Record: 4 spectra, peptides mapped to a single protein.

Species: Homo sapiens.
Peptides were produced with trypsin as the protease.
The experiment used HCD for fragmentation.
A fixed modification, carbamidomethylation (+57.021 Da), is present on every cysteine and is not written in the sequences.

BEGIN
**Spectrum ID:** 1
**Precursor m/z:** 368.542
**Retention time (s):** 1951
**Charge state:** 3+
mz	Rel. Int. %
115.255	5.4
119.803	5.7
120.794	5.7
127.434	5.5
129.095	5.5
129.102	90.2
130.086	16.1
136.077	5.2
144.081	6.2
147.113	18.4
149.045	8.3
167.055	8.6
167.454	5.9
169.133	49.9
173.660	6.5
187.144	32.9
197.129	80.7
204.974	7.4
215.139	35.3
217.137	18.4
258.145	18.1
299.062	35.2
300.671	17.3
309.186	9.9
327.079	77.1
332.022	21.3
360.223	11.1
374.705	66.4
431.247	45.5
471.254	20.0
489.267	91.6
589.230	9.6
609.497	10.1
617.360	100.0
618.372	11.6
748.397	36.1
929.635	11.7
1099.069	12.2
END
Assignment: ELLMKENVK
Probability correct: 0.99
Other candidates: n/a
Fragment annotation: 129.102 [y1-H2O], 130.086 [y1-NH3], 147.113 [y1], 215.139 [a2], 258.145 [internal KE], 300.671 [y5-NH3²⁺], 309.186 [y5²⁺], 360.223 [y3], 374.705 [y6²⁺], 431.247 [y7²⁺], 471.254 [y4-H2O], 489.267 [y4], 617.360 [y5], 748.397 [y6]

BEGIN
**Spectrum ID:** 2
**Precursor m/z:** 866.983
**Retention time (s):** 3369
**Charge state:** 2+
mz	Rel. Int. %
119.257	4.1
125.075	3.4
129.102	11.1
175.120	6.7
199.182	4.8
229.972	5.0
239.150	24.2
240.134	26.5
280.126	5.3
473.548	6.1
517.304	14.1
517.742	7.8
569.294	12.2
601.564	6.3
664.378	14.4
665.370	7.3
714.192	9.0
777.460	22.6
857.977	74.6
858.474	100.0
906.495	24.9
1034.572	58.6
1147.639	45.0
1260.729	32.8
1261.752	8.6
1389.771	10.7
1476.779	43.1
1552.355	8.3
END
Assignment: QKSELIQELFTLQR
Probability correct: 0.99
Other candidates: n/a
Fragment annotation: 175.120 [y1], 239.150 [b2-H2O], 240.134 [b2-NH3], 517.304 [y4], 569.294 [b5-NH3], 664.378 [y5], 777.460 [y6], 857.977 [prec-H2O²⁺], 858.474 [prec-NH3²⁺], 906.495 [y7], 1034.572 [y8], 1147.639 [y9], 1260.729 [y10], 1389.771 [y11], 1476.779 [y12]

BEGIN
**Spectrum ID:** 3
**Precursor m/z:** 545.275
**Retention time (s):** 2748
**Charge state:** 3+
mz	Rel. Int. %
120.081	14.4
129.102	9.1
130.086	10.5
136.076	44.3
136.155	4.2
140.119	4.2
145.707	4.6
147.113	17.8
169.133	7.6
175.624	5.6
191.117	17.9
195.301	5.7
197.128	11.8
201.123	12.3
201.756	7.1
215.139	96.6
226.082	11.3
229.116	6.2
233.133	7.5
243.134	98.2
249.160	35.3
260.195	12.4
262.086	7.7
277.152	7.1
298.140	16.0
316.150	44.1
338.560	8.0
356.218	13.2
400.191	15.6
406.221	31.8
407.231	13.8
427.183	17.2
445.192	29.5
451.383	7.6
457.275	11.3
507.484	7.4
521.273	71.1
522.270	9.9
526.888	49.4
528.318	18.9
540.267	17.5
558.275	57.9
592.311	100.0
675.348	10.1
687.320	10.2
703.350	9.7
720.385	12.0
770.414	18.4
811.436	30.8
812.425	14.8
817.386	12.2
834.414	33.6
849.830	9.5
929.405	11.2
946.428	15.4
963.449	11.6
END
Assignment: IEISDLENQANM[+15.9949]LK
Probability correct: 0.99
Other candidates: n/a
Fragment annotation: 129.102 [y1-H2O], 130.086 [y1-NH3], 147.113 [y1], 201.123 [internal IS], 215.139 [a2], 229.116 [internal DL], 243.134 [b2], 260.195 [y2], 262.086 [internal NM[+15.9949]], 298.140 [internal ISD-H2O], 316.150 [internal ISD], 356.218 [b3], 407.231 [y3], 445.192 [internal EISD], 457.275 [y4-CH4SO], 521.273 [y4], 540.267 [b5-H2O], 558.275 [b5], 592.311 [y5], 703.350 [y6-NH3], 770.414 [y7-CH4SO], 817.386 [y7-NH3], 834.414 [y7], 946.428 [y8-NH3], 963.449 [y8]

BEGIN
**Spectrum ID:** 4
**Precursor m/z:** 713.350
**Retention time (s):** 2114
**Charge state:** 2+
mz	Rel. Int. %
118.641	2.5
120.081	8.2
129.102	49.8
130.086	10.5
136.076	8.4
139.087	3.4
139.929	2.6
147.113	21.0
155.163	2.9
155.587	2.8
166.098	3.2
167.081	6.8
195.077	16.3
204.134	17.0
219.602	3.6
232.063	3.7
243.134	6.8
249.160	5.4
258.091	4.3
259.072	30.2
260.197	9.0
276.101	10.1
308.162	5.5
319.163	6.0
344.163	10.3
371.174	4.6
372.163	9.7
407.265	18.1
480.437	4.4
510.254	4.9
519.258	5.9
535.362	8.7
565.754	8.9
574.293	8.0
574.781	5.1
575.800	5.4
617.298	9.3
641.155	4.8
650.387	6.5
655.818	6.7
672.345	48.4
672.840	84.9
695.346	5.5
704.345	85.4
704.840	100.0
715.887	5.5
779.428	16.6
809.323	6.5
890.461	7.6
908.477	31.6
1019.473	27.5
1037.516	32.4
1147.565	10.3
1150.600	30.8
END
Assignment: QM[+15.9949]IEEEDKFIK
Probability correct: 0.99
Other candidates: n/a
Fragment annotation: 120.081 [immonium F], 129.102 [y1-H2O], 130.086 [y1-NH3], 147.113 [y1], 243.134 [internal IE], 258.091 [b2-H2O], 259.072 [b2-NH3], 260.197 [y2], 276.101 [b2], 371.174 [b3-H2O], 372.163 [b3-NH3], 407.265 [y3], 510.254 [y8-H2O²⁺], 519.258 [y8²⁺], 535.362 [y4], 575.800 [y9²⁺], 650.387 [y5], 704.345 [prec-H2O²⁺], 704.840 [prec-NH3²⁺], 779.428 [y6], 890.461 [y7-H2O], 908.477 [y7], 1037.516 [y8], 1150.600 [y9]

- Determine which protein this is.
  Coiled-coil domain-containing protein 172 (CCDC172, P0C7W6).

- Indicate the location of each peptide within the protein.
  QMIEEEDKFIK (100-110), ELLMKENVK (126-134), IEISDLENQANMLK (135-148), QKSELIQELFTLQR (167-180).

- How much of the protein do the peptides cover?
  Together they cover 48 out of 258 residues (19%).